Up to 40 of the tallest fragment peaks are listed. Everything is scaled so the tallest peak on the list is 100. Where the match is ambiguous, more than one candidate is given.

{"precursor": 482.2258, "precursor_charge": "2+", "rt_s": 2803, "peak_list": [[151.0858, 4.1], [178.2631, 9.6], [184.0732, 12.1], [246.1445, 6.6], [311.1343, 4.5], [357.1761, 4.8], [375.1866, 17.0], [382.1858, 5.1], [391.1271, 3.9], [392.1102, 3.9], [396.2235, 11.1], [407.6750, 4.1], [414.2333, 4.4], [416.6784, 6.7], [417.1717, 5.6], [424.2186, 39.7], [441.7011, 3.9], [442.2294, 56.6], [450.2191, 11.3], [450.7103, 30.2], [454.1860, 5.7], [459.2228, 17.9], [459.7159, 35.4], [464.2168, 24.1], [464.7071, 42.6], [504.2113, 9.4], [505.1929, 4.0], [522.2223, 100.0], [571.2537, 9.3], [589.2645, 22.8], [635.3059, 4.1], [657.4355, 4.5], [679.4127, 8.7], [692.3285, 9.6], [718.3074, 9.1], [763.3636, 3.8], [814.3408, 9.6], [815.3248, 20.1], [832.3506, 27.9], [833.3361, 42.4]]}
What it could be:
* EAAGIM(ox)ENI, probability 99%
Molecular formula: C39H66N10O16S | Theoretical neutral mass: 962.4379 Da | Mass error: -0.9 ppm | Bond coverage: 7 of 8 | Species: Homo sapiens
Peaks accounted for: [(246.1445, "y2"), (311.1343, "b4-H2O"), (357.1761, "y3-H2O"), (375.1866, "y3"), (391.1271, "int(M(ox)EN)"), (414.2333, "a5"), (424.2186, "b5-H2O"), (442.2294, "b5"), (504.2113, "y4-H2O"), (505.1929, "y4-NH3"), (522.2223, "y4"), (571.2537, "b6-H2O"), (589.2645, "b6"), (635.3059, "y5"), (692.3285, "y6"), (718.3074, "b7"), (763.3636, "y7"), (814.3408, "b8-H2O"), (815.3248, "b8-NH3"), (832.3506, "b8")]

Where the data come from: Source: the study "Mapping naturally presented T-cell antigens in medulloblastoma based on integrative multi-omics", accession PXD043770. Sample species: Homo sapiens. Conditions of this sample: material: brain tumor tissue; clinical group: medulloblastoma; extract: HLA class I immunoprecipitation (W6/32). Enzyme: none (no digestion step). The peptide ions were fragmented by CID; the mass spectrometer was Orbitrap Fusion Lumos.